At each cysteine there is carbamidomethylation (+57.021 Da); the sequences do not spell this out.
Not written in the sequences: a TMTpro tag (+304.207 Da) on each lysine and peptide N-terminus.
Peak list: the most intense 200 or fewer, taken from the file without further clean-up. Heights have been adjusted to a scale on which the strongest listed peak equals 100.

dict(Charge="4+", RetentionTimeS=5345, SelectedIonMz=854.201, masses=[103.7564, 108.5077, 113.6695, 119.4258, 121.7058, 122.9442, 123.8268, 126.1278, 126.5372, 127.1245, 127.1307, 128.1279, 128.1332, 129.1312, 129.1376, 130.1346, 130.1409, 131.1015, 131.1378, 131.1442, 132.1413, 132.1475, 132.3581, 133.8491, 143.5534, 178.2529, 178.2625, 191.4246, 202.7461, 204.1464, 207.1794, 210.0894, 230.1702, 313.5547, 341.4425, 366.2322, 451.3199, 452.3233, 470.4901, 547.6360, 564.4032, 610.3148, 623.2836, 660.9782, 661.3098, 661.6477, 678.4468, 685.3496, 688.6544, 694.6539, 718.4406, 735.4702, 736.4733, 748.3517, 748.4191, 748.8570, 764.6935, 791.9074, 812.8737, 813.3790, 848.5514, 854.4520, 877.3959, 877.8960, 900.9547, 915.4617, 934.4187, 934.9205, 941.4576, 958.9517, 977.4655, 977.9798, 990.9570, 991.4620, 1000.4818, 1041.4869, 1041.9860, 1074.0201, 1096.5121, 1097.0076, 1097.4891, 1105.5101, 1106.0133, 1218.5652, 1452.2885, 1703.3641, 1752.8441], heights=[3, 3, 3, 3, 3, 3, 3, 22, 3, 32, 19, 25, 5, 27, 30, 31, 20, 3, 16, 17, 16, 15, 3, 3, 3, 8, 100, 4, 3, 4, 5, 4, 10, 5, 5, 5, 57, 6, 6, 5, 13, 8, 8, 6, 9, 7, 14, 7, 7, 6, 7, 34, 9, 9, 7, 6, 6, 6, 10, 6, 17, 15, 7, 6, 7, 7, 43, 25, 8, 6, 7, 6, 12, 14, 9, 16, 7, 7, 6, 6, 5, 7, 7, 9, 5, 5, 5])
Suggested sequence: ITNDAREDEM[+15.9949]EENLTQVGSILGNLK, 0.99
Molecular formula: C131[13C]14H243N35[15N]4O52S
Monoisotopic mass: 3412.7641 Da
Intensity explained: 65%
Cleavages seen: 14 of 24
Species: Mus musculus
Peak assignments: 126.1278: reporter ion | 127.1245: reporter ion | 127.1307: reporter ion | 128.1279: reporter ion | 128.1332: reporter ion | 129.1312: reporter ion | 129.1376: reporter ion | 130.1346: reporter ion | 130.1409: reporter ion | 131.1378: reporter ion | 131.1442: reporter ion | 132.1413: reporter ion | 132.1475: reporter ion | 451.3199: y1 | 452.3233: y1 M+1 | 564.4032: y2 | 610.3148: b8++ | 678.4468: y3 | 718.4406: y4-NH3 | 735.4702: y4 | 736.4733: y4 M+1 | 748.3517: b10++ | 748.4191: b4 | 748.8570: b10++ M+1 | 812.8737: b11++ | 813.3790: b11++ M+1 | 848.5514: y5 | 877.3959: b12++ | 877.8960: b12++ M+1 | 934.4187: b13++ | 934.9205: b13++ M+1 | 990.9570: b14++ | 991.4620: b14++ M+1 | 1041.4869: b15++ | 1041.9860: b15++ M+1 | 1096.5121: b16-H2O++ | 1097.0076: b16-H2O++ M+1 | 1105.5101: b16++ | 1106.0133: b16++ M+1 | 1218.5652: b19-NH3++

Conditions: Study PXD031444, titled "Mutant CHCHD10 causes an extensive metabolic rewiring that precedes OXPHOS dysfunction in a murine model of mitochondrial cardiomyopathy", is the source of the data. Sample: Mus musculus. Sample details: material: heart. Digestion of the proteins employed trypsin. The spectra come from Orbitrap Fusion Lumos, and fragmentation was by HCD.